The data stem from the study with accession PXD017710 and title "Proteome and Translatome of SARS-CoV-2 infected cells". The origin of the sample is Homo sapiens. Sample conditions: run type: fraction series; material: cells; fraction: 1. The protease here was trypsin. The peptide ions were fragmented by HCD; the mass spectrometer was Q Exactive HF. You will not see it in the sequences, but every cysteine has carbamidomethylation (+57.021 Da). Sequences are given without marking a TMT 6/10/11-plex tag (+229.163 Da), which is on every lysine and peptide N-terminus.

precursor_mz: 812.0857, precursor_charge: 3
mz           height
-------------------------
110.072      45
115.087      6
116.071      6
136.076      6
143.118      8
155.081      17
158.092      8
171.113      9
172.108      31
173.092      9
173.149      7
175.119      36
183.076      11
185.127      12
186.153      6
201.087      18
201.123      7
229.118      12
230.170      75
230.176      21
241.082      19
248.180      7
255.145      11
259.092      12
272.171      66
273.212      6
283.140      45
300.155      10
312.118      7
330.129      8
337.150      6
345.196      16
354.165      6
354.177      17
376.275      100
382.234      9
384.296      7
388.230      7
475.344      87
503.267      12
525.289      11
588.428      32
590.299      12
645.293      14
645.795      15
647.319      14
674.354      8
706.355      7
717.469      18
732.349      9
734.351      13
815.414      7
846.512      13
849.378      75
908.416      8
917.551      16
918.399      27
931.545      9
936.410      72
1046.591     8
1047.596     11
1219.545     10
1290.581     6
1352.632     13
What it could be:
1. N(deam)GTSGSDSPGQAVEAEEIVK [99%]
Modifications: deamidation on N1; Monoisotopic mass: 2433.2277 Da; Cleavages seen: 14 of 19; Protein: CTD small phosphatase-like protein 2 (CTDSPL2, Q05D32); Order not fixed by the main ion series: G2-T3, P9-V13
Annotated peaks:
- y1+, 376.275
- y2+, 475.344
- y3+, 588.428
- y4+, 717.469
- y5+, 846.512
- y6+, 917.551
- y7+, 1046.591
- b1+, 345.196
- b3+, 503.267
- b4+, 590.299
- b5+, 647.319
- b6+, 734.351
- b7+, 849.378
- b8+, 936.410
- b8-H2O+, 918.399
- a6+, 706.355
- a8+, 908.416
- AV-CO internal, 143.118
- PG internal, 155.081
- AV internal, 171.113
- EA-CO internal, 173.092
- EA-H2O internal, 183.076
- EA internal, 201.087
- VE-CO internal, 201.123
- VE internal, 229.118
- EE-H2O internal, 241.082
- EE internal, 259.092
- PGQ internal, 283.140
- AVE internal, 300.155
- EAE-H2O internal, 312.118
- EAE internal, 330.129
- PGQA internal, 354.177
- tag ion, 230.170